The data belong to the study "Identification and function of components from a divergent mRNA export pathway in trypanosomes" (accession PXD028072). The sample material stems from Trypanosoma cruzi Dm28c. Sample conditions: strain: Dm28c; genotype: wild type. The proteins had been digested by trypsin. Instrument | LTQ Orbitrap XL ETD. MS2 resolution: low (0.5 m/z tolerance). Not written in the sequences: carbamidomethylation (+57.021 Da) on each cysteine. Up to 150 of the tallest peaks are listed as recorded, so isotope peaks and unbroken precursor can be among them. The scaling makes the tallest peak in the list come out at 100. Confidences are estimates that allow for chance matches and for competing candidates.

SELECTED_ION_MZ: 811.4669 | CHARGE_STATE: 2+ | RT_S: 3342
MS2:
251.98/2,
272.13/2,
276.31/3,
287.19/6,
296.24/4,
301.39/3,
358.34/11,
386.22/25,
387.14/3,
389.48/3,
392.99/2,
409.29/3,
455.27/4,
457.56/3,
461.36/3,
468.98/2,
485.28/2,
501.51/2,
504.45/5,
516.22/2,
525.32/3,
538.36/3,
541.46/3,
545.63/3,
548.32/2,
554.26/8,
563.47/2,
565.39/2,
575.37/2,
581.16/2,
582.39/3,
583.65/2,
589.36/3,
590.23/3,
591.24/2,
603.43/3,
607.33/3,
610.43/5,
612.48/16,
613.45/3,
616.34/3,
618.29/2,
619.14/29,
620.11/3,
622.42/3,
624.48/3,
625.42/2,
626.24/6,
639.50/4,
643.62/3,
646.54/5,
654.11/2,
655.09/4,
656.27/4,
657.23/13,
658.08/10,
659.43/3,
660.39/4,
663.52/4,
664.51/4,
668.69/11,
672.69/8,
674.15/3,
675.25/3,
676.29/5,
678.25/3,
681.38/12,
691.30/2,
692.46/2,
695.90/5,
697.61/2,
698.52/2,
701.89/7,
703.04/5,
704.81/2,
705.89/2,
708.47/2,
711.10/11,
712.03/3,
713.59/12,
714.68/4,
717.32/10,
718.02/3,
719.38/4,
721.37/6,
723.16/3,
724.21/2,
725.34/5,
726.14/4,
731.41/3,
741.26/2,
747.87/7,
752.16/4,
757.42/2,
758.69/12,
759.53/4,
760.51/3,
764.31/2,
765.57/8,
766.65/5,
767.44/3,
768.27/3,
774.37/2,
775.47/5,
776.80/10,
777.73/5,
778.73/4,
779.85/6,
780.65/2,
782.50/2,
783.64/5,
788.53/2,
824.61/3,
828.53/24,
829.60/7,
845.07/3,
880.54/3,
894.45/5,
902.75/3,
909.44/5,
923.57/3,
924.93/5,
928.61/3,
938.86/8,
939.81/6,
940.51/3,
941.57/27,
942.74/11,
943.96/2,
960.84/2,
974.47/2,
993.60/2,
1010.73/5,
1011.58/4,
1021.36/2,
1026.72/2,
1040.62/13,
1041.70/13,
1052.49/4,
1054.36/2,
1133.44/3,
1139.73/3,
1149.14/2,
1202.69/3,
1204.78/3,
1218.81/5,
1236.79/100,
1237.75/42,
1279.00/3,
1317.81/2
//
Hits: {"ATNVPVVLDTPAGLVR": "high"}
Formula: C72H124N20O22
Theoretical neutral mass: 1620.9199 Da
Error: -0.4 ppm
Bonds covered: 8 of 15
Order not fixed by the main ion series: A1-N3, P11-R16
Marked peaks:
b3: 287.19
a4: 358.34
b4: 386.22
b4 isotope: 387.14
a5: 455.27
b6-NH3: 565.39
b6: 582.39
y6: 612.48
y6 isotope: 613.45
y12++: 619.14
b7-H2O: 663.52
y13++: 668.69
b7: 681.38
y7: 713.59
y7 isotope: 714.68
y8: 828.53
y8 isotope: 829.60
y9-H2O: 923.57
y9: 941.57
y9 isotope: 942.74
b10-NH3: 993.60
y10: 1040.62
y11: 1139.73
y12: 1236.79
y12 isotope: 1237.75
y13-H2O: 1317.81